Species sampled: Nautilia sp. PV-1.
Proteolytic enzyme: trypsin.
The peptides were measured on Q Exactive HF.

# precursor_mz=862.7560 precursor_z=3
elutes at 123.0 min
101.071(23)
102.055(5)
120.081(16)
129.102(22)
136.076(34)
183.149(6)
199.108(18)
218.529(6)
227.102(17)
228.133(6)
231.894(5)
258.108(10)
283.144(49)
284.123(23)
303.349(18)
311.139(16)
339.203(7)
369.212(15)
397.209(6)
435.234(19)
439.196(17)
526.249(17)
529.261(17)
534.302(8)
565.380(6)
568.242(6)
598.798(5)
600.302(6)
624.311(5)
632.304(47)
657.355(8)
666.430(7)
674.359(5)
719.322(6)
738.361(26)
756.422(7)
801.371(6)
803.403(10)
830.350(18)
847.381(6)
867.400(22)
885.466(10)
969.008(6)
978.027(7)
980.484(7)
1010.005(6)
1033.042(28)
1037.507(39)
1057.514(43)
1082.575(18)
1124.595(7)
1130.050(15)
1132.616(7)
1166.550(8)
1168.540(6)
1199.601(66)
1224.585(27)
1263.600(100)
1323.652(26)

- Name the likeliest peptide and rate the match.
  YFQEGTAADKLVPEGIEGM[+15.9949]VPYR
Posterior probability: 0.99

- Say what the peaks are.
  435.23 is y3 +PYR | 534.30 is y4 +V | 738.36 is y6 +GM[+15.9949] | 867.40 is y7 +E | 980.48 is y8 +I | 1037.51 is y9 +G | 1166.55 is y10 +E | 1263.60 is y11 +P | 632.30 is y11++ | 1010.01 is y19++ | 311.14 is b2 +YF | 439.20 is b3 +Q | 568.24 is b4 +E | 1224.59 is b11 | 1323.65 is b12 +V | 674.36 is y6-CH4SO | 803.40 is y7-CH4SO | 1199.60 is y11-CH4SO | 600.30 is y11-CH4SO++ | 1130.05 is y21-NH3++ | 283.14 is a2 | 199.11 is internal PE-CO | 227.10 is internal PE | 258.11 is internal QE | 284.12 is internal PEG | 397.21 is internal PEGI | 526.25 is internal PEGIE | 101.07 is imm Q | 102.06 is imm E | 120.08 is imm F | 136.08 is imm Y

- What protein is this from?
  Inosine-5'-monophosphate dehydrogenase (guaB, B9L902, Nautilia profundicola), residues 398 to 420.

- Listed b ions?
  b2, b3, b4, b11 and b12.

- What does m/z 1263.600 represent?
  m/z 1263.600 represents y11, namely the last 11 residues (PEGIEGMVPYR), charge 1+.